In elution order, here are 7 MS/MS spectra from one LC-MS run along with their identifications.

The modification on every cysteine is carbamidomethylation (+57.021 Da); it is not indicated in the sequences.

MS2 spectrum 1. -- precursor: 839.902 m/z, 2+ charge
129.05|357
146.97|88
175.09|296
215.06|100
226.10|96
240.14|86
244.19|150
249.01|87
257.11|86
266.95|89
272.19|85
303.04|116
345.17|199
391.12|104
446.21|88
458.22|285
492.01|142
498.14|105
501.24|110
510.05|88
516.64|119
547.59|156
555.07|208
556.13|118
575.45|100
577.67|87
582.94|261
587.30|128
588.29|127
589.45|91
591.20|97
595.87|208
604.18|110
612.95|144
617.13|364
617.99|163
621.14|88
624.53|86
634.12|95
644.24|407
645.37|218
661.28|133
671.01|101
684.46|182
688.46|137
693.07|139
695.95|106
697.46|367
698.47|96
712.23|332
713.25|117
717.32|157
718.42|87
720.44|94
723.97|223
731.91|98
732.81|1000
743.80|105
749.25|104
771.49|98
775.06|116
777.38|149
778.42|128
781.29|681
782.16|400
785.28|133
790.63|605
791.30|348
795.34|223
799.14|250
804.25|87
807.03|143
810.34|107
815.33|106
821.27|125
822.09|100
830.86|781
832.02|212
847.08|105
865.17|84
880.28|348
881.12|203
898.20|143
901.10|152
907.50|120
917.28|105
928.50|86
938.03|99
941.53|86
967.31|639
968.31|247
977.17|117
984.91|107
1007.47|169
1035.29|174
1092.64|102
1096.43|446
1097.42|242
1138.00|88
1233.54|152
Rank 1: VDACHESVHGEIGLR
Chance of being right: 99%
Calculated monoisotopic mass: 1677.7893 Da
Peak identities:
| m/z | ion |
|---|---|
| 175.09 | y1 +R |
| 345.17 | y3 +GL |
| 458.22 | y4 +I |
| 587.30 | y5 +E |
| 644.24 | y6 +G |
| 781.29 | y7 +H |
| 880.28 | y8 +V |
| 967.31 | y9 +S |
| 1096.43 | y10 +E |
| 1233.54 | y11 +H |
| 617.13 | y11(2+) |
| 697.46 | y12(2+) +C |
| 732.81 | y13(2+) +A |
| 790.63 | y14(2+) +D |
| 215.06 | b2 +VD |
| 446.21 | b4 +AC |
| 582.94 | b5 +H |
| 712.23 | b6 +E |
| 799.14 | b7 +S |
| 898.20 | b8 +V |
| 1035.29 | b9 +H |
| 555.07 | a5 |
| 830.86 | parent-H2O(2+) |
| 645.37 | y6 iso1 |
| 713.25 | b6 iso1 |
| 782.16 | y7 iso1 |
| 881.12 | y8 iso1 |
| 968.31 | y9 iso1 |
| 1097.42 | y10 iso1 |

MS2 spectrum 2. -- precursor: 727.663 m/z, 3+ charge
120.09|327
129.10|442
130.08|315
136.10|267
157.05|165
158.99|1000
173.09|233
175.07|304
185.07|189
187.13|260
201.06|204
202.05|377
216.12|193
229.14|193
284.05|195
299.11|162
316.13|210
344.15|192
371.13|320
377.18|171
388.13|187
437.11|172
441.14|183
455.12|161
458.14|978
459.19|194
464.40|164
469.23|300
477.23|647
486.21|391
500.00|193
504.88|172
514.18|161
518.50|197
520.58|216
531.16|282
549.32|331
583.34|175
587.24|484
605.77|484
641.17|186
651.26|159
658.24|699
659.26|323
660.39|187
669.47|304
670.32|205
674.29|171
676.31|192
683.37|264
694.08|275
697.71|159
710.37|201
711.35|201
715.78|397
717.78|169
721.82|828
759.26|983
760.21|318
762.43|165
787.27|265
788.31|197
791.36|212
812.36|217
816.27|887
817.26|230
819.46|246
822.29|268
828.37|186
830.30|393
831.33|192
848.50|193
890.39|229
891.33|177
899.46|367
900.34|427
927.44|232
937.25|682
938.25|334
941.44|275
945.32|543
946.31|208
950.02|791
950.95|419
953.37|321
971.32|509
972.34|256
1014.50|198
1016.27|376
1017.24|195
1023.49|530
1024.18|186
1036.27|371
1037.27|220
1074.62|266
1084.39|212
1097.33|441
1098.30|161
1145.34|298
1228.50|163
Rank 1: KEASDYQDVEADATAEPWR
Chance of being right: 99%
Calculated monoisotopic mass: 2179.9658 Da
Peak identities:
| m/z | ion |
|---|---|
| 175.07 | y1 +R |
| 458.14 | y3 +PW |
| 587.24 | y4 +E |
| 658.24 | y5 +A |
| 759.26 | y6 +T |
| 830.30 | y7 +A |
| 945.32 | y8 +D |
| 1016.27 | y9 +A |
| 1145.34 | y10 +E |
| 531.16 | b5 |
| 822.29 | b7 +YQ |
| 937.25 | b8 +D |
| 469.23 | b8(2+) |
| 1036.27 | b9 +V |
| 583.34 | b10(2+) +E |
| 676.31 | b12(2+) +AD |
| 762.43 | b14(2+) +AT |
| 157.05 | y1-H2O |
| 441.14 | y3-NH3 |
| 641.17 | y5-NH3 |
| 388.13 | a4 |
| 721.82 | parent-H2O(3+) |
| 136.10 | imm. Y |
| 158.99 | imm. W |
| 459.19 | y3 iso1 |
| 659.26 | y5 iso1 |
| 760.21 | y6 iso1 |
| 831.33 | y7 iso1 |
| 938.25 | b8 iso1 |
| 946.31 | y8 iso1 |
| 1017.24 | y9 iso1 |
| 1037.27 | b9 iso1 |

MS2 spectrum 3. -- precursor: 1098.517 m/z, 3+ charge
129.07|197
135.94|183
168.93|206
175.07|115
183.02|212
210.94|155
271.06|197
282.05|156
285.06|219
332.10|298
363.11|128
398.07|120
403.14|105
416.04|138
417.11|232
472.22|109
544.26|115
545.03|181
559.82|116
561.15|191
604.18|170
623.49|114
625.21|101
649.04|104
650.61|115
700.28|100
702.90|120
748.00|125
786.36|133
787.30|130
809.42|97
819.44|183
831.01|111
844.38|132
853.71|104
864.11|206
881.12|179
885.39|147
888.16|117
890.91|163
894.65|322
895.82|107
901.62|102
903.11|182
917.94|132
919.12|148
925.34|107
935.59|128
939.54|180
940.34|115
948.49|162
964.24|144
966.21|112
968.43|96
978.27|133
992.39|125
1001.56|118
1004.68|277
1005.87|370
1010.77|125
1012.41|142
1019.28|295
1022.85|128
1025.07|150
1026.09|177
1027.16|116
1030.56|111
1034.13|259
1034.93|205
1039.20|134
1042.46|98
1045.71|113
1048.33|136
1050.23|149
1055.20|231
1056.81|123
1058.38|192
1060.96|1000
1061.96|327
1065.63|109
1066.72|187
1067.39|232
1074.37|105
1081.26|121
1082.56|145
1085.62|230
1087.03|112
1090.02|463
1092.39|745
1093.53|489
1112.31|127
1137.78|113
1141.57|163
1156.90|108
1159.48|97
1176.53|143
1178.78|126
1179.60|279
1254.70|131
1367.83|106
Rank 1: LPAYVQFYEDHREFVNSQGLNHEQNMK
Chance of being right: 99%
Calculated monoisotopic mass: 3292.5360 Da
Peak identities:
| m/z | ion |
|---|---|
| 786.36 | y6 |
| 888.16 | y15(2+) |
| 966.21 | y16(2+) +R |
| 1092.39 | y18(2+) +DH |
| 1060.96 | y26(3+) |
| 282.05 | b3 +LPA |
| 544.26 | b5 +YV |
| 819.44 | b7 +QF |
| 1254.70 | b21(2+) |
| 129.07 | y1-H2O |
| 135.94 | imm. Y |

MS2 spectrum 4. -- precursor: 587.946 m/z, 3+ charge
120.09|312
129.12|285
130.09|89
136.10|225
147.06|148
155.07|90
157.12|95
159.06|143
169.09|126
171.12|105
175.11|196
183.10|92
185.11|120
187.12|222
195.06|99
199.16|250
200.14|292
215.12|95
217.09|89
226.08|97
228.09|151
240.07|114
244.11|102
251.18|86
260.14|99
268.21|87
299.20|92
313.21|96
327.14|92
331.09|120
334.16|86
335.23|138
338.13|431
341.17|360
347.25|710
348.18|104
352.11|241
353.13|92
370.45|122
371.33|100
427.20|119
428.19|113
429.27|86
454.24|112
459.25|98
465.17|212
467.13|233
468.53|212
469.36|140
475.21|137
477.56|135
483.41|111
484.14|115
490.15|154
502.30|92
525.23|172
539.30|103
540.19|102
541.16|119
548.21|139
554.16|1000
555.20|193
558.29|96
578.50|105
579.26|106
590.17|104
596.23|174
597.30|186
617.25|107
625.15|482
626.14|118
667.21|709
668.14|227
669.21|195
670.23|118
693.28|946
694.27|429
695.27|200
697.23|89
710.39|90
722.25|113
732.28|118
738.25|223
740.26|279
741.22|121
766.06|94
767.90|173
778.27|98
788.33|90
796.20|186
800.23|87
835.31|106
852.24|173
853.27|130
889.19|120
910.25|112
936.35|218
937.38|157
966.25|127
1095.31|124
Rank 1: DVHLCINNELSEYR
Chance of being right: 99%
Calculated monoisotopic mass: 1760.8152 Da
Peak identities:
| m/z | ion |
|---|---|
| 175.11 | y1 +R |
| 338.13 | y2 +Y |
| 467.13 | y3 +E |
| 554.16 | y4 +S |
| 667.21 | y5 +L |
| 796.20 | y6 +E |
| 910.25 | y7 +N |
| 215.12 | b2 +DV |
| 352.11 | b3 +H |
| 465.17 | b4 +L |
| 625.15 | b5 +C |
| 313.21 | b5(2+) |
| 738.25 | b6 +I |
| 852.24 | b7 +N |
| 1095.31 | b9 +NE |
| 548.21 | b9(2+) |
| 778.27 | y6-H2O |
| 136.10 | imm. Y |
| 555.20 | y4 iso1 |
| 626.14 | b5 iso1 |
| 668.14 | y5 iso1 |

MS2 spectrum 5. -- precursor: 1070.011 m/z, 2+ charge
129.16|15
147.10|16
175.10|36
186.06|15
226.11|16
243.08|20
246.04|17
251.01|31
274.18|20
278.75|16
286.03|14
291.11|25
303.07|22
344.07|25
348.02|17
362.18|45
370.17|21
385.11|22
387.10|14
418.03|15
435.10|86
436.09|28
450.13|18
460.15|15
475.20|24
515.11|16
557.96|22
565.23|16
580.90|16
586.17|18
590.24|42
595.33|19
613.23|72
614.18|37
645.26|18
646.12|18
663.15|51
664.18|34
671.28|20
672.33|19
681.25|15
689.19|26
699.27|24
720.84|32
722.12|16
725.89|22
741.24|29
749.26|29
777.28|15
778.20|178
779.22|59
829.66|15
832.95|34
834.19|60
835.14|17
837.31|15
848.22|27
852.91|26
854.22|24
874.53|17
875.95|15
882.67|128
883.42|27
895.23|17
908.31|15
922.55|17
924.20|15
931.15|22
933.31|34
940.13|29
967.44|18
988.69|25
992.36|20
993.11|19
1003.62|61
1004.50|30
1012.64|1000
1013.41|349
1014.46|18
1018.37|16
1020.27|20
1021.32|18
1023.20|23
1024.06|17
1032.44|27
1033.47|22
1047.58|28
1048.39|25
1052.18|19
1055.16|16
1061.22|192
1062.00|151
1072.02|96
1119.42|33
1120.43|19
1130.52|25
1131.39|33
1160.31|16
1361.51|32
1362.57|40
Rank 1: DYRPMDLETGLVSNASGSAR
Chance of being right: 99%
Calculated monoisotopic mass: 2138.0062 Da
Peak identities:
| m/z | ion |
|---|---|
| 175.10 | y1 +R |
| 749.26 | y8 |
| 848.22 | y9 +V |
| 1119.42 | y12 +TGL |
| 1361.51 | y14 +LE |
| 852.91 | y17(2+) +PMD |
| 1012.64 | y19(2+) +YR |
| 435.10 | b3 +DYR |
| 663.15 | b5 +PM |
| 778.20 | b6 +D |
| 1020.27 | b8 +LE |
| 251.01 | a2 |
| 992.36 | a8 |
| 1362.57 | a12 |
| 1061.22 | parent-H2O(2+) |
| 436.09 | b3 iso1 |
| 779.22 | b6 iso1 |
| 1120.43 | y12 iso1 |

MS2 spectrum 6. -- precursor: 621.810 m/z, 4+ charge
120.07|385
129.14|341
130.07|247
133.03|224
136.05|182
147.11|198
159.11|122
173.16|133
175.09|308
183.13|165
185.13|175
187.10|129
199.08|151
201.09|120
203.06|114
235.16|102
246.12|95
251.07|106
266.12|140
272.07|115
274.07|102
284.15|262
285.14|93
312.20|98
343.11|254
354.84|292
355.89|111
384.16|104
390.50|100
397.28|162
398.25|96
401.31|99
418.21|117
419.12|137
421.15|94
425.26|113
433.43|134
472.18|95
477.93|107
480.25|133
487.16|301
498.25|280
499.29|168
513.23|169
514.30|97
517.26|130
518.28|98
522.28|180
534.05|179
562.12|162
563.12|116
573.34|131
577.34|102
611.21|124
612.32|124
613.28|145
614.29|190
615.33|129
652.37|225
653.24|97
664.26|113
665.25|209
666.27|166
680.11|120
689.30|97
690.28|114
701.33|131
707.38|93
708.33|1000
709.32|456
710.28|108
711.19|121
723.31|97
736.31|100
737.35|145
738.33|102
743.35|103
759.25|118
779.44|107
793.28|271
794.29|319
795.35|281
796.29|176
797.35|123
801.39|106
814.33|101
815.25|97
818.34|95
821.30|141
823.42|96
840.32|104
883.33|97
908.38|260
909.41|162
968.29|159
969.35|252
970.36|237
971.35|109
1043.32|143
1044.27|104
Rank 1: MAFQHQAGTAMECLSIPITLHK
Chance of being right: 99%
Calculated monoisotopic mass: 2483.2123 Da
Peak identities:
| m/z | ion |
|---|---|
| 147.11 | y1 +K |
| 284.15 | y2 +H |
| 397.28 | y3 +L |
| 498.25 | y4 +T |
| 708.33 | y6 +PI |
| 203.06 | b2 +MA |
| 743.35 | b6 |
| 814.33 | b7 +A |
| 487.16 | b9(2+) +GT |
| 1043.32 | b10 +A |
| 522.28 | b10(2+) |
| 652.37 | b12(2+) +ME |
| 129.14 | y1-H2O |
| 266.12 | y2-H2O |
| 480.25 | y4-H2O |
| 175.09 | a2 |
| 120.07 | imm. F |
| 709.32 | y6 iso1 |
| 1044.27 | b10 iso1 |

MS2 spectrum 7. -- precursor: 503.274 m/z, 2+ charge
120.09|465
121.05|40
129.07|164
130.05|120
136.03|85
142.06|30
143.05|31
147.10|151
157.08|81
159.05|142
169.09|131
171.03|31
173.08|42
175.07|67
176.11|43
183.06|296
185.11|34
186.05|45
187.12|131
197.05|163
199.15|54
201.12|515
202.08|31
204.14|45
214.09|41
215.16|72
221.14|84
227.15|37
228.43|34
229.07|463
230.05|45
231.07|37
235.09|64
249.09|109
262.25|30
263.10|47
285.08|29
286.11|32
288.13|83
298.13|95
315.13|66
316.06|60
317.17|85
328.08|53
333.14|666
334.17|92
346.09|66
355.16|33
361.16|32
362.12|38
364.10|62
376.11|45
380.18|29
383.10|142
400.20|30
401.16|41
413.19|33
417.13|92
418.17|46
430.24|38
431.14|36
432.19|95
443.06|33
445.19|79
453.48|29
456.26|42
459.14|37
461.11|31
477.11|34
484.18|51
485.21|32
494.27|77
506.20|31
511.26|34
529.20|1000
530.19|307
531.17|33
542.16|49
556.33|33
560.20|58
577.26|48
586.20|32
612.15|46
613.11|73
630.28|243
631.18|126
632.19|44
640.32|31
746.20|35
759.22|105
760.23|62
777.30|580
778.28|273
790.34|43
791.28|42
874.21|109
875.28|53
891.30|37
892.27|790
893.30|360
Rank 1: IDFTPVWK
Chance of being right: 99%
Calculated monoisotopic mass: 1004.5331 Da
Peak identities:
| m/z | ion |
|---|---|
| 147.10 | y1 +K |
| 333.14 | y2 +W |
| 432.19 | y3 +V |
| 529.20 | y4 +P |
| 630.28 | y5 +T |
| 777.30 | y6 +F |
| 892.27 | y7 +D |
| 229.07 | b2 +ID |
| 376.11 | b3 +F |
| 477.11 | b4 +T |
| 129.07 | y1-H2O |
| 315.13 | y2-H2O |
| 459.14 | b4-H2O |
| 201.12 | a2 |
| 120.09 | imm. F |
| 159.05 | imm. W |
| 530.19 | y4 iso1 |
| 631.18 | y5 iso1 |
| 778.28 | y6 iso1 |
| 893.30 | y7 iso1 |

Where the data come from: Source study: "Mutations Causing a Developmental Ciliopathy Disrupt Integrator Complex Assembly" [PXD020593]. Species in the dataset: Drosophila melanogaster and Homo sapiens. Sample details: strain: S2. Proteins were subjected to digestion with trypsin. Source instrument: Orbitrap Fusion. Fragment masses are of low resolution, good to about 0.5 m/z.